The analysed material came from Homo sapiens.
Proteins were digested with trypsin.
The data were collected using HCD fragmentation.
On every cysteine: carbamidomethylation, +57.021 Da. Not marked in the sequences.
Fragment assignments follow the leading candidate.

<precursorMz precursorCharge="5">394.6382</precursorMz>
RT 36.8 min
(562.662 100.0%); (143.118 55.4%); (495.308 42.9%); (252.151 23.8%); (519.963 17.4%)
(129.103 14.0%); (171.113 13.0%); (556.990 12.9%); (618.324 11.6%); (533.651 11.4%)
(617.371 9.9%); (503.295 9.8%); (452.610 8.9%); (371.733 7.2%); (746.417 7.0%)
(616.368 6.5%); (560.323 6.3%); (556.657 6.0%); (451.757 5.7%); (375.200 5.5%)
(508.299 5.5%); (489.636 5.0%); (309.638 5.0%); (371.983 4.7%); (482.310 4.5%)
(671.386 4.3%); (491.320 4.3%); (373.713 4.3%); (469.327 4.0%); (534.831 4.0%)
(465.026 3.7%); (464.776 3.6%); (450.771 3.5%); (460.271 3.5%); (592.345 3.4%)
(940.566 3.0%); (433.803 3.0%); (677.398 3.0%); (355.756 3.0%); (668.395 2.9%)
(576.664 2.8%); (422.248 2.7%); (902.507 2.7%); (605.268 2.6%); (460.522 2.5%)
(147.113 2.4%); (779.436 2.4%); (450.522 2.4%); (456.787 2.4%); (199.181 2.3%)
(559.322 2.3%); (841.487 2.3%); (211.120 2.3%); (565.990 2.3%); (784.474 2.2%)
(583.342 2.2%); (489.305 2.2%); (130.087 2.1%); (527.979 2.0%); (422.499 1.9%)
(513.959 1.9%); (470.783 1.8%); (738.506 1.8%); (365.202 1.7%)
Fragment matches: y1 at 147.113, y4 at 503.295, y4²⁺ at 252.151, y5 at 618.324, y6 at 746.417, y6²⁺ at 373.713, y8 at 902.507, y8²⁺ at 451.757, y9²⁺ at 508.299, y13³⁺ at 495.308, y14³⁺ at 533.651, y15³⁺ at 562.662, b2 at 171.113, y1-H2O at 129.103, y1-NH3 at 130.087, y6-NH3²⁺ at 365.202, a2 at 143.118, int. ARLK at 469.327
Rank 1: IGLSDARLKLGVKDAREK - 0.99
Monoisotopic mass: 1968.1480 Da; Bonds covered: 10 of 17; Protein match: Polymerase delta-interacting protein 3 (POLDIP3, Q9BY77); Species: Homo sapiens